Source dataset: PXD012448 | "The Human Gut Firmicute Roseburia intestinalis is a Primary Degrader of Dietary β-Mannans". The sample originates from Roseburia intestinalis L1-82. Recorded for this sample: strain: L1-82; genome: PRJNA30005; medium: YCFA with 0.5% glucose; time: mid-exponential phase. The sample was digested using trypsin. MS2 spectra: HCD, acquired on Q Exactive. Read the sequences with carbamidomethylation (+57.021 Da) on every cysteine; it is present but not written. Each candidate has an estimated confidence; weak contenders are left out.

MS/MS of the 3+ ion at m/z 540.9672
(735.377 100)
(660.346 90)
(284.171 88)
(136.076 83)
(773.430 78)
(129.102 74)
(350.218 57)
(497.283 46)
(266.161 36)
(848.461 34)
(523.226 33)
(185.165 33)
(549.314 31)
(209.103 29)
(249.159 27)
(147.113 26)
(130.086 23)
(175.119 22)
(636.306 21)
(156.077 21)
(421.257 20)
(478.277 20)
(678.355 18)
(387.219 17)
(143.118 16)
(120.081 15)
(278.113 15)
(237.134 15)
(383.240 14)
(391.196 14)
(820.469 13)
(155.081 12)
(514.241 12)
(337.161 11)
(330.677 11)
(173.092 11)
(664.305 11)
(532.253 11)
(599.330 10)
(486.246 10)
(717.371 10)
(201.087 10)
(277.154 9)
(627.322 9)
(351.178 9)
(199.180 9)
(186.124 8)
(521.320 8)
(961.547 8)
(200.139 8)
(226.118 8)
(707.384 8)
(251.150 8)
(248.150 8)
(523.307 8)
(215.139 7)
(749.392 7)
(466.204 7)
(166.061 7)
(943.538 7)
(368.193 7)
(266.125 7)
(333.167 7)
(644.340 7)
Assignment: VIHAGAEGILYNVHK, very high, 99%
Mods: none
Formula: C74H117N21O20
Theoretical neutral mass: 1619.8784 Da
Precursor error: +0.9 ppm
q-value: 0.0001
Precursor neutral mass: 1619.880 Da
Peak annotations:
129.102,y1-18
130.086,y1-17
136.076,imm Y
147.113,y1
173.092,internal AE-28
185.165,a2
201.087,internal AE
209.103,internal HA
237.134,internal VH
249.159,internal LY-28
251.150,internal IH
266.125,internal HAG
266.161,y2-18
277.154,internal LY
278.113,internal YN
284.171,y2
330.677,y5(2+)
337.161,internal HAGA
350.218,b3
351.178,internal NVH
368.193,b8(2+)
383.240,y3
387.219,y6(2+)
391.196,internal LYN
421.257,b4
478.277,b5
497.283,y4
514.241,internal YNVH
521.320,a6
549.314,b6
660.346,y5
678.355,b7
707.384,a8
717.371,b8-18
735.377,b8
773.430,y6
820.469,a9
848.461,b9
943.538,y8
961.547,b10